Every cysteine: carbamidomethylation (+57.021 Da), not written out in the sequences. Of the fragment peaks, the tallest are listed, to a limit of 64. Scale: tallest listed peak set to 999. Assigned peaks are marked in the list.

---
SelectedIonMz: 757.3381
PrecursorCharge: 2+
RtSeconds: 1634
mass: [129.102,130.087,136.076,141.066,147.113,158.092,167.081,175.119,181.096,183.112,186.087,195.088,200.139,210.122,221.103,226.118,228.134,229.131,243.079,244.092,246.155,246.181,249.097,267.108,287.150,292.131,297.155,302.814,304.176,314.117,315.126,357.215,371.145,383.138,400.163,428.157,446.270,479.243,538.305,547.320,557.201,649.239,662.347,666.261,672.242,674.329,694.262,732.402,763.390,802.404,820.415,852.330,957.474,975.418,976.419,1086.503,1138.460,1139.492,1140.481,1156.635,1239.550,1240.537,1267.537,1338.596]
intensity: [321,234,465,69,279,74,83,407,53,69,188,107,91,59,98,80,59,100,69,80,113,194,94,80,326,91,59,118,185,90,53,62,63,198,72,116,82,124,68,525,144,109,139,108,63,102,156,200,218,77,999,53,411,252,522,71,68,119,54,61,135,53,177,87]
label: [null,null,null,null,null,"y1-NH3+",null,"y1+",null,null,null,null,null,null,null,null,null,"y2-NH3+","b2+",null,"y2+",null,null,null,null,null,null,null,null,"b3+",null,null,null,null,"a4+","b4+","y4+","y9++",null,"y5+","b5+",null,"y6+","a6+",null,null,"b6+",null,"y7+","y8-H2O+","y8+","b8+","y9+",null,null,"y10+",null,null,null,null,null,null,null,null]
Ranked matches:
#1 [Gln->pyro-Glu]-QMANEHGTDTSIAR 99%
Modifications: cyclisation to pyroglutamate on the N-terminus
Molecular formula: C60H96N20O24S
Theoretical neutral mass: 1512.6627 Da
Precursor mass error: -0.7 ppm
Bond coverage: 11 of 13
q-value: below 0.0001

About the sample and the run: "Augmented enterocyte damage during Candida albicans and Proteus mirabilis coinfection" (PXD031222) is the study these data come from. Organisms in this study: Candida albicans and Proteus mirabilis HI4320. Sample conditions: strain: HI4320; medium: KBM cell culture medium; treatment: none (unconditioned medium); time: 5 h. Digestion enzyme: trypsin. Acquisition was done on Q Exactive HF.